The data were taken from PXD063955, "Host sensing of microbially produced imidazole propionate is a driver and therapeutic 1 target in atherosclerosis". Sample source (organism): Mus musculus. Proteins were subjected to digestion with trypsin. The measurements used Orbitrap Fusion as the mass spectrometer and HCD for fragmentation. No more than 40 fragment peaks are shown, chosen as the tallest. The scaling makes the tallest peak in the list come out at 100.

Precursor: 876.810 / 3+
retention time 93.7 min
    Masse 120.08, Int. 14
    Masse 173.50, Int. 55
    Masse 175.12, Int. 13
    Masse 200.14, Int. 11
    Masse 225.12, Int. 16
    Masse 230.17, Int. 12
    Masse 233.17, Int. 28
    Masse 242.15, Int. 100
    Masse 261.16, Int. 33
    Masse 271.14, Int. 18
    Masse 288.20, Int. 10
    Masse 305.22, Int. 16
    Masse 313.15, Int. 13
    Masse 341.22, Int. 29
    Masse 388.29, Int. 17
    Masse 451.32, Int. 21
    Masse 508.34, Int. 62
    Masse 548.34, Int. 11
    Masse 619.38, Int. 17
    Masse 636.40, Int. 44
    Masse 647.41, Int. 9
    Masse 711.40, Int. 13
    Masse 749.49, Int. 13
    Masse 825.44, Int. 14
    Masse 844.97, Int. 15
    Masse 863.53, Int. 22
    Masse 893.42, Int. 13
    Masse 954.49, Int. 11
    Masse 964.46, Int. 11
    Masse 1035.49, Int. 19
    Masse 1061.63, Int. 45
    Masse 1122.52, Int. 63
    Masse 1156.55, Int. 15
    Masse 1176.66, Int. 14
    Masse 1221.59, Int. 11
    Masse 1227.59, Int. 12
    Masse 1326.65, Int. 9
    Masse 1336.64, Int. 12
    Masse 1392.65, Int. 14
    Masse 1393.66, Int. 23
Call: LQVASDENYK(+304.21)DPTNLQGK(+304.21) 99%
Mods: a TMTpro tag on K10 and a TMTpro tag on K18
Matched intensity: 50%
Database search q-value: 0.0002
Protein's organism: Mus musculus
Neutral mass: 2627.408 Da
Order not fixed by the main ion series: L1-Q2, A4-K10, P12-T13
Explained peaks: 225.12 b2-17, 242.15 b2, 305.22 tag ion, 313.15 int(PTN), 341.22 b3, 451.32 y1, 508.34 y2, 548.34 int(K(+304.21)D), 619.38 y3-17, 636.40 y3, 711.40 int(YK(+304.21)D), 749.49 y4, 825.44 int(NYK(+304.21)D), 863.53 y5, 1061.63 y7, 1176.66 y8